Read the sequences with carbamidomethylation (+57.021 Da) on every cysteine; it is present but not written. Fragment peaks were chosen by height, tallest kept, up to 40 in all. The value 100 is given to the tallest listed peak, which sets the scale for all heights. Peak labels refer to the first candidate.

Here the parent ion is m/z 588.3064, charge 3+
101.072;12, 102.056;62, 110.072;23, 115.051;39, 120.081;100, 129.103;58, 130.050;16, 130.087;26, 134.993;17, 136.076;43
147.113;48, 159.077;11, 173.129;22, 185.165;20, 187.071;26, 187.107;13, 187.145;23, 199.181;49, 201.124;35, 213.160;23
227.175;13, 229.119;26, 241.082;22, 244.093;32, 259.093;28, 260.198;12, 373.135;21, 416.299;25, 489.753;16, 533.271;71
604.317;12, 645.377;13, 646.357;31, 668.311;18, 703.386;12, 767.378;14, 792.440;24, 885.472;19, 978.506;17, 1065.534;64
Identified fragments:
| m/z | ion |
|---|---|
| 147.11 | y1 +K |
| 416.30 | y3 +LR |
| 645.38 | y5 +ND |
| 792.44 | y6 +F |
| 978.51 | y8 +GE |
| 489.75 | y8(2+) |
| 1065.53 | y9 +S |
| 533.27 | y9(2+) |
| 646.36 | y11(2+) +LI |
| 115.05 | b2 +GG |
| 244.09 | b3 +E |
| 373.14 | b4 +E |
| 129.10 | y1-H2O |
| 130.09 | y1-NH3 |
| 159.08 | int. GE-CO |
| 173.13 | int. IS-CO |
| 185.17 | int. VL-CO |
| 187.07 | int. GE |
| 199.18 | int. LI-CO |
| 201.12 | int. IS |
| 213.16 | int. VL |
| 227.18 | int. LI |
| 229.12 | int. EV |
| 241.08 | int. EE-H2O |
| 259.09 | int. EE |
| 102.06 | E immonium |
| 120.08 | F immonium |
Peptide: GGEEVLISGEFNDLRK
Reliability: very high
Molecular formula: C76H123N21O27
Mass error: +4.3 ppm
Explained intensity: 80%
Bonds covered: 10 of 15
Organism: Homo sapiens
Neutral mass: 1761.897 Da
Stretches of unproven order: G9-E10, N12-D13, L14-R15

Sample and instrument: Sample: Homo sapiens. The sample: method: Q Exactive, LC-MS/MS. For these spectra the fragmentation method was HCD.